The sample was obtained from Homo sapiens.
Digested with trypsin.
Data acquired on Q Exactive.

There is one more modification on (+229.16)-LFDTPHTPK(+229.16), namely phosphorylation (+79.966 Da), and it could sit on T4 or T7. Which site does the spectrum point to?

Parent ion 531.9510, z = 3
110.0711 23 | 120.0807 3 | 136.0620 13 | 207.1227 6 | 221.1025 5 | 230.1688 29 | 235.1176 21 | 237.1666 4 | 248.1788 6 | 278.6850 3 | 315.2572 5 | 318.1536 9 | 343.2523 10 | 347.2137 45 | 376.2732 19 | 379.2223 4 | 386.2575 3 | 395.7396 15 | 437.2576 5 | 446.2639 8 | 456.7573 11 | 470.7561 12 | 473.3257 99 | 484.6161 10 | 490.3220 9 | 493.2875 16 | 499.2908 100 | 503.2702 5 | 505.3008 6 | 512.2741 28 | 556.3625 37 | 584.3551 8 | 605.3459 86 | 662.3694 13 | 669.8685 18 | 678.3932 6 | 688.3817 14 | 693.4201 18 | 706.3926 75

It is on T7, making the peptide (+229.16)-LFDTPHT(+79.97)PK(+229.16). A modification at T7 accounts for b6++ at 470.7561 and b4 at 706.3926, whereas one at T4 does not.

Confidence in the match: 99%
Marked peaks: 376.2732 y1; 473.3257 y2; 237.1666 y2++; 343.2523 b1; 490.3220 b2; 605.3459 b3; 706.3926 b4; 470.7561 b6++; 556.3625 y3-H3PO4; 278.6850 y3-H3PO4++; 693.4201 y4-H3PO4; 347.2137 y4-H3PO4++; 395.7396 y5-H3PO4++; 446.2639 y6-H3PO4++; 688.3817 b4-H2O; 512.2741 b7-H3PO4++; 315.2572 a1; 499.2908 precursor-H3PO4+++; 207.1227 internal PH-CO; 235.1176 internal PH; 110.0711 Imm-H; 120.0807 Imm-F; 230.1688 intact tag